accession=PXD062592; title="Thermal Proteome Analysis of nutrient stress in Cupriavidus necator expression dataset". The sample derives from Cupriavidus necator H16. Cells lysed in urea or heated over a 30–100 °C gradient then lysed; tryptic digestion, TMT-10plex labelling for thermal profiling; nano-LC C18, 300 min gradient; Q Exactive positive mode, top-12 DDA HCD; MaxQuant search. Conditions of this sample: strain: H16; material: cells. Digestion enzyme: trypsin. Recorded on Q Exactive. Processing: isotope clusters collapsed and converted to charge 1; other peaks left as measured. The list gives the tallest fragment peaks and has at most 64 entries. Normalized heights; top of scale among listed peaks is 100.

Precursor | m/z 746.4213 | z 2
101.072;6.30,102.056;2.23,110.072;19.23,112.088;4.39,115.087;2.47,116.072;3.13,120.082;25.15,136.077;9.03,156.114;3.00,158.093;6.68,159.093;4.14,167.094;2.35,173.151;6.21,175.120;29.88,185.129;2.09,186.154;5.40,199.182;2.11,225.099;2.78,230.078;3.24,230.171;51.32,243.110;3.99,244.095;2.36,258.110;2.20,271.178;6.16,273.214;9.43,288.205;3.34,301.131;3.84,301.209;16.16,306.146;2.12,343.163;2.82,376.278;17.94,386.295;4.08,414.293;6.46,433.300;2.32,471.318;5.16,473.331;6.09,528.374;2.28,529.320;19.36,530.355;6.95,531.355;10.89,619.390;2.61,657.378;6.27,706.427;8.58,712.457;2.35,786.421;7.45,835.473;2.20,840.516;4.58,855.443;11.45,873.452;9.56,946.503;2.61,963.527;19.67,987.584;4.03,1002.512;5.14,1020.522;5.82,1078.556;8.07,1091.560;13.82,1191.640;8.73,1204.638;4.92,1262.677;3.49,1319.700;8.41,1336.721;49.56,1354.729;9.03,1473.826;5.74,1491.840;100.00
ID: (+229.16)-ALDQESFALLR
Assignment confidence: secure, 99%
Not ruled out: none found
Mods: a TMT 6/10/11-plex tag on the N-terminus; Molecular formula: C64[13C]4H111N16[15N]O20; Calculated mass: 1490.8296 Da; Precursor error: -1.0 ppm; Intensity explained: 65%; Bond coverage: 10 of 10; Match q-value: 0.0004; Source protein: Acyl-CoA dehydrogenase (H16_B2555, Q0JY37); Species: Cupriavidus necator; Measured neutral mass: 1490.828 Da; Order taken from the database: none
Fragment assignments:
101.072;6.30 "Imm-Q",102.056;2.23 "Imm-E",110.072;19.23 "unassigned",112.088;4.39 "Imm-R-NH3",115.087;2.47 "unassigned",116.072;3.13 "unassigned",120.082;25.15 "Imm-F",136.077;9.03 "unassigned",156.114;3.00 "unassigned",158.093;6.68 "y1-NH3",159.093;4.14 "unassigned",167.094;2.35 "unassigned",173.151;6.21 "unassigned",175.120;29.88 "y1",185.129;2.09 "unassigned",186.154;5.40 "unassigned",199.182;2.11 "unassigned",225.099;2.78 "unassigned",230.078;3.24 "unassigned",230.171;51.32 "cleaved tag",243.110;3.99 "unassigned",244.095;2.36 "unassigned",258.110;2.20 "unassigned",271.178;6.16 "y2-NH3",273.214;9.43 "a1",288.205;3.34 "y2",301.131;3.84 "unassigned",301.209;16.16 "b1",306.146;2.12 "int(SFA)",343.163;2.82 "unassigned",376.278;17.94 "unassigned",386.295;4.08 "a2",414.293;6.46 "b2",433.300;2.32 "unassigned",471.318;5.16 "unassigned",473.331;6.09 "unassigned",528.374;2.28 "unassigned",529.320;19.36 "b3",530.355;6.95 "unassigned",531.355;10.89 "unassigned",619.390;2.61 "y5",657.378;6.27 "b4",706.427;8.58 "y6",712.457;2.35 "unassigned",786.421;7.45 "b5",835.473;2.20 "y7",840.516;4.58 "unassigned",855.443;11.45 "b6-H2O",873.452;9.56 "b6",946.503;2.61 "y8-NH3",963.527;19.67 "y8",987.584;4.03 "unassigned",1002.512;5.14 "b7-H2O",1020.522;5.82 "b7",1078.556;8.07 "y9",1091.560;13.82 "b8",1191.640;8.73 "y10",1204.638;4.92 "b9",1262.677;3.49 "unassigned",1319.700;8.41 "unassigned",1336.721;49.56 "unassigned",1354.729;9.03 "unassigned",1473.826;5.74 "unassigned",1491.840;100.00 "parent"